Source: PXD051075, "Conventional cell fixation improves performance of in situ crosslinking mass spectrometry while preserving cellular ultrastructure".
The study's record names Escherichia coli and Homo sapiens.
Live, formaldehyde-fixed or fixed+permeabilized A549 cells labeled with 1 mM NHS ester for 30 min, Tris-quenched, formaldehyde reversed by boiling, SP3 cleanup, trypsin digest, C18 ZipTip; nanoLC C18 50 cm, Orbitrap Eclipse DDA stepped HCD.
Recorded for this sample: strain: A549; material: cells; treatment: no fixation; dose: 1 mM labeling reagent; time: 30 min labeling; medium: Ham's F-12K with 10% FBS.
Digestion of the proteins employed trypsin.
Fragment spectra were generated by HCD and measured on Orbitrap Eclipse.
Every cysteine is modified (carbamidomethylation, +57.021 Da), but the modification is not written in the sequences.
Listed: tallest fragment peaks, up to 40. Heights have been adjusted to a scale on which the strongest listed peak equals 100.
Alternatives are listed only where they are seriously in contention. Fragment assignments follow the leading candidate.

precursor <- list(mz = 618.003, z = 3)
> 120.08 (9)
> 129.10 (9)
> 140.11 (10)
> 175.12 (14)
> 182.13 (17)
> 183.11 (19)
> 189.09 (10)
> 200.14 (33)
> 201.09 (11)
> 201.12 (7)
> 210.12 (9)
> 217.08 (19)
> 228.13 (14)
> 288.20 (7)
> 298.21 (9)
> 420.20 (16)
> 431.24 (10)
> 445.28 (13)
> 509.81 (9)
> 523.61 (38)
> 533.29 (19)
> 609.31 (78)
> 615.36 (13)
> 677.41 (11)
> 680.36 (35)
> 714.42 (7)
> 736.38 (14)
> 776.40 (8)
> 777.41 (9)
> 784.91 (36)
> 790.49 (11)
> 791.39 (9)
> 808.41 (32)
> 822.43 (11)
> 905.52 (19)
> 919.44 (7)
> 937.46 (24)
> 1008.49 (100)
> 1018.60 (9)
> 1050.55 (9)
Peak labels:
175.12  y1
431.24  y5
523.61  y15^3
615.36  y6
714.42  y7
736.38  y14^2
784.91  y15^2
Likeliest peptide: LGLPGDEVDNKVK(prop)GAAGR
Confidence: toss-up